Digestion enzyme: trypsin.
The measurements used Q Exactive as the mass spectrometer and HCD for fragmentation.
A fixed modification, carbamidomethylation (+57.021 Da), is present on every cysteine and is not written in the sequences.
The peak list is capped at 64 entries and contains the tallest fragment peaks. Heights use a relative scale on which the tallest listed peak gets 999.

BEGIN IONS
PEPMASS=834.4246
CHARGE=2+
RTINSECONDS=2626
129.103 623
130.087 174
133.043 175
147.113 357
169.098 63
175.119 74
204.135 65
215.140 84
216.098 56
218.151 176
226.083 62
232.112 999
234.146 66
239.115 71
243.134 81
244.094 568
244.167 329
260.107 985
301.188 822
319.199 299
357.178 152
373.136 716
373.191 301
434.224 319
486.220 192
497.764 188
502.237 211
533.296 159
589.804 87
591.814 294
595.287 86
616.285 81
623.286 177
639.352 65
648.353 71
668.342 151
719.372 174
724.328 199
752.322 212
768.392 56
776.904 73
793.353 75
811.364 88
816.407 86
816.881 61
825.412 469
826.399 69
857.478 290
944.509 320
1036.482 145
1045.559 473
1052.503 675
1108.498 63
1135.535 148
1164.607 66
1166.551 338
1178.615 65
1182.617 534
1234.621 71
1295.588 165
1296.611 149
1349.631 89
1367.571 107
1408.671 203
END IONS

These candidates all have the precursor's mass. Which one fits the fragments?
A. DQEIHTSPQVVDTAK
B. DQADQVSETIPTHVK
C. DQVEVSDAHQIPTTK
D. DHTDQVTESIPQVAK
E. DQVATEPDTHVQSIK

A
Matched b and y ions per candidate: 22 for A, 3 for B, 3 for C, 3 for D and 3 for E.

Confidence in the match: almost certain, 99%
Fragment annotation: y1-H2O at 129.103; y1-NH3 at 130.087; y1 at 147.113; EI-CO internal at 215.140; a2 at 216.098; y2 at 218.151; b2-H2O at 226.083; HT internal at 239.115; EI internal at 243.134; b2 at 244.094; y3-H2O at 301.188; y3 at 319.199; b3 at 373.136; y4 at 434.224; b4 at 486.220; y5 at 533.296; y11++ at 591.814; a5 at 595.287; b5 at 623.286; y12-H2O++ at 639.352; y12++ at 648.353; b6 at 724.328; y14-NH3++ at 768.392; y14++ at 776.904; b7-H2O at 793.353; b7 at 811.364; prec-H2O++ at 825.412; y8 at 857.478; y9 at 944.509; b9 at 1036.482; y10 at 1045.559; b10 at 1135.535; y11-H2O at 1164.607; y11 at 1182.617; b11 at 1234.621; b12 at 1349.631